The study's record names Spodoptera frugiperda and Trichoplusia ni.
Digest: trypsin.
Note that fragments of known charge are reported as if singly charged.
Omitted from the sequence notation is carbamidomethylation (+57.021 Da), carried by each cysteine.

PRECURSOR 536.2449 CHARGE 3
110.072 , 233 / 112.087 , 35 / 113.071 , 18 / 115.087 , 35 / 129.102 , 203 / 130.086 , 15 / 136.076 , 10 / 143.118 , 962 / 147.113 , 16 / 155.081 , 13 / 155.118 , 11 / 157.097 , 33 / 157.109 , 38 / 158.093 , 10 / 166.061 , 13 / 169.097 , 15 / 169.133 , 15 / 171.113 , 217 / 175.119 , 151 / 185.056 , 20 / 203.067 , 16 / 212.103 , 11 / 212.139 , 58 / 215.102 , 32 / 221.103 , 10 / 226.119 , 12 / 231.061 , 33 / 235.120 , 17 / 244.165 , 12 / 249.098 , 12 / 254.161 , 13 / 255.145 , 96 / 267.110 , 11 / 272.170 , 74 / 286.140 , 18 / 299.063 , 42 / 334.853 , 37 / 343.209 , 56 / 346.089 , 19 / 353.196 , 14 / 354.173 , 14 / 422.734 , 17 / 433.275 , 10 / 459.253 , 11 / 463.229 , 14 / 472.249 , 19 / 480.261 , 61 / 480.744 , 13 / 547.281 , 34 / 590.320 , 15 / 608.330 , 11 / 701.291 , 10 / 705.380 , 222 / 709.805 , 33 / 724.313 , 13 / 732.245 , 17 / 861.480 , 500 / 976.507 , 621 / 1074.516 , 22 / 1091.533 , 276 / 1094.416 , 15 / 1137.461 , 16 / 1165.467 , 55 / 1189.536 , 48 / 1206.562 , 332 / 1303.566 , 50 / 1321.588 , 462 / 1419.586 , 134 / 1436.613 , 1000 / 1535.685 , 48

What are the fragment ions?
ion	m/z
y12	1436.613
a2	143.118
y8	976.507
y7	861.480
y11	1321.588
y10	1206.562
y9	1091.533
immonium H	110.072
y6	705.380
b2	171.113
y1	175.119
y12-NH3	1419.586
y2-NH3	255.145
y2	272.170
y3	343.209
y11-H2O	1303.566
y13	1535.685
y10-NH3	1189.536
y1-H2O	157.109
immonium R-NH3	112.087
int. DD	231.061
y12-H2O^2	709.805
int. VD	215.102
y9-NH3	1074.516
int. DDD	346.089
b3	286.140
y7-NH3^2	422.734
int. DD-CO	203.067
int. AP	169.097
y6^2	353.196
y2-H2O	254.161
int. PQ	226.119
y5	608.330
y1-NH3	158.093

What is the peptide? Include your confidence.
{"AVDDDDDRPQHAPR": "99%"}